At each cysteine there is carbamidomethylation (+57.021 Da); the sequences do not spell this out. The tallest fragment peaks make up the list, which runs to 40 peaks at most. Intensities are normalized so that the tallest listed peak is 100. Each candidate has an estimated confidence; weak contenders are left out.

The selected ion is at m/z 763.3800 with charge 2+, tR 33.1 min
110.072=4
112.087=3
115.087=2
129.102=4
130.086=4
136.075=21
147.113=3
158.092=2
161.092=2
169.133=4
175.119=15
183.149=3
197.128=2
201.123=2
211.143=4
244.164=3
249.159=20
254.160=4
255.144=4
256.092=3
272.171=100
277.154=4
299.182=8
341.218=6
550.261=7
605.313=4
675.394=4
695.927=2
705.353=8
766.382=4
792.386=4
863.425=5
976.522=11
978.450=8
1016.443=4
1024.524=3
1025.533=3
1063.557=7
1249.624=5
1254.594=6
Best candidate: YIN[Deamidated]ASPIIEHDPR
Chance of being right: 90%
Not ruled out: none found
Mods: deamidation on N3
Chemical formula: C68H104N18O22
Calculated mass: 1524.7573 Da
Precursor mass error: -7.7 ppm
Intensity explained: 72%
Backbone bonds with an ion: 6 of 12
Protein match: Receptor-type tyrosine-protein phosphatase-like N (PTPRN, Q16849)
Taxon: Homo sapiens
Order not shown by the fragments: Y1-I2, N3-A4, P6-I7, I8-D11
Assigned peaks: {"175.119": "y1", "272.171": "y2", "766.382": "y6", "976.522": "y8", "1063.557": "y9", "1249.624": "y11", "277.154": "b2", "1254.594": "b11", "158.092": "y1-NH3", "254.160": "y2-H2O", "255.144": "y2-NH3", "249.159": "a2", "183.149": "internal PI-CO", "211.143": "internal PI", "705.353": "internal PIIEHD", "110.072": "H immonium", "112.087": "R-NH3 immonium", "136.075": "Y immonium"}

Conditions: Taxon: Homo sapiens. Fragmentation used: HCD.